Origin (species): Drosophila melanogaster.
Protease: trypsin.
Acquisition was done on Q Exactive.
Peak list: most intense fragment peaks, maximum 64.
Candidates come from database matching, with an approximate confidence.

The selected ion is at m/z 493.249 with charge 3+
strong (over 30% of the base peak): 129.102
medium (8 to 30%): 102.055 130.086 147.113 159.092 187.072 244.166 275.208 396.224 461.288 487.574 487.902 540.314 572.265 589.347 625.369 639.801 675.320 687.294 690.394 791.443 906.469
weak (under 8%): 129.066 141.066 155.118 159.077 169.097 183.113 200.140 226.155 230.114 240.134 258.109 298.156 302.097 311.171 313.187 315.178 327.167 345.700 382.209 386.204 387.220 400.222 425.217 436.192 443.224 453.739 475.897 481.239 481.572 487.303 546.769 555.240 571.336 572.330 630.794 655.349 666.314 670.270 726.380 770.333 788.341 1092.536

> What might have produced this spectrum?
KAGEGEDTTQWKK (99%)

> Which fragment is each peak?
- 147.113: y1+
- 275.208: y2+
- 461.288: y3+
- 589.347: y4+
- 690.394: y5+
- 345.700: y5++
- 791.443: y6+
- 396.224: y6++
- 906.469: y7+
- 453.739: y7++
- 1092.536: y9+
- 546.769: y9++
- 639.801: y11++
- 675.320: y12++
- 200.140: b2+
- 386.204: b4+
- 443.224: b5+
- 572.265: b6+
- 687.294: b7+
- 788.341: b8+
- 666.314: b12++
- 129.102: y1-H2O+
- 130.086: y1-NH3+
- 571.336: y4-H2O+
- 387.220: y6-H2O++
- 630.794: y11-H2O++
- 183.113: b2-NH3+
- 240.134: b3-NH3+
- 425.217: b5-H2O+
- 555.240: b6-NH3+
- 670.270: b7-NH3+
- 770.333: b8-H2O+
- 436.192: b9-H2O++
- 487.574: prec-NH3+++
- 129.066: internal-AG
- 159.077: internal-GE-CO
- 187.072: internal-GE
- 230.114: internal-TQ
- 258.109: internal-AGE
- 302.097: internal-GED
- 102.055: imm. E
- 159.092: imm. W

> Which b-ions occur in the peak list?
b2, b4, b5, b6, b7, b8 and b12.

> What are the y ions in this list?
y1, y2, y3, y4, y5, y6, y7, y9, y11 and y12.

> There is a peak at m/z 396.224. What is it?
m/z 396.224 is assigned as y6++, that is, the last 6 residues (TTQWKK), charge 2+.

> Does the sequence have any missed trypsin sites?
2: after K1 and K12.